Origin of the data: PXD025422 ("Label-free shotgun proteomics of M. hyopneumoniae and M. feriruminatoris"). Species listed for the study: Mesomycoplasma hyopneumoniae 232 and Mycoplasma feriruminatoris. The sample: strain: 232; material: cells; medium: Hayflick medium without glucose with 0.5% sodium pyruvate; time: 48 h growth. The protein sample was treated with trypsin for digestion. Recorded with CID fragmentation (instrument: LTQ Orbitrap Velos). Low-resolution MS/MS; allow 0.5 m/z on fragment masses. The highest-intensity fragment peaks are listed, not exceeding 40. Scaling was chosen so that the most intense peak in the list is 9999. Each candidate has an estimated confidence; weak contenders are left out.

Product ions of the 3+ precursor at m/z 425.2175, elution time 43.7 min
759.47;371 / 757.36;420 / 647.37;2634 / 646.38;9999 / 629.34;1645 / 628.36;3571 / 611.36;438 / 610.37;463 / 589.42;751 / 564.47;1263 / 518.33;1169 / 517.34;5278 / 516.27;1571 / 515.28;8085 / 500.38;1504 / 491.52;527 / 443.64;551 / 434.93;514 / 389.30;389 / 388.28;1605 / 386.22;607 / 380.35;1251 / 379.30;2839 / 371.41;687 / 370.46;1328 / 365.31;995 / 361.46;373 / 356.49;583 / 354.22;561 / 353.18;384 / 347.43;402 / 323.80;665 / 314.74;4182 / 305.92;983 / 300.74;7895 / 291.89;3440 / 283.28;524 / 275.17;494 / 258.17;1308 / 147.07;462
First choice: DRNELEELQK
Chance of being right: 99%
Runners-up: none
Elemental formula: C52H88N16O21
Calculated mass: 1272.6310 Da
Precursor error: -0.3 ppm
Bonds covered: 7 of 9
Protein: L-ribulose-5-phosphate 4-epimerase (araD, Q600L6)
Location: 5-14
Species: Mesomycoplasma hyopneumoniae
Observed mass: 1272.631 Da
Peak assignments: 147.07 y1+, 275.17 y2+, 388.28 y3+, 517.34 y4+, 646.38 y5+, 323.80 y5++, 759.47 y6+, 386.22 b3+, 515.28 b4+, 628.36 b5+, 314.74 b5++, 757.36 b6+, 379.30 b6++, 500.38 b8++, 564.47 b9++, 610.37 b5-H2O+, 305.92 b5-H2O++, 370.46 b6-H2O++, 258.17 y2-NH3+ or b4++, 389.30 y3+ 13C, 516.27 b4+ 13C, 518.33 y4+ 13C, 629.34 b5+ 13C, 647.37 y5+ 13C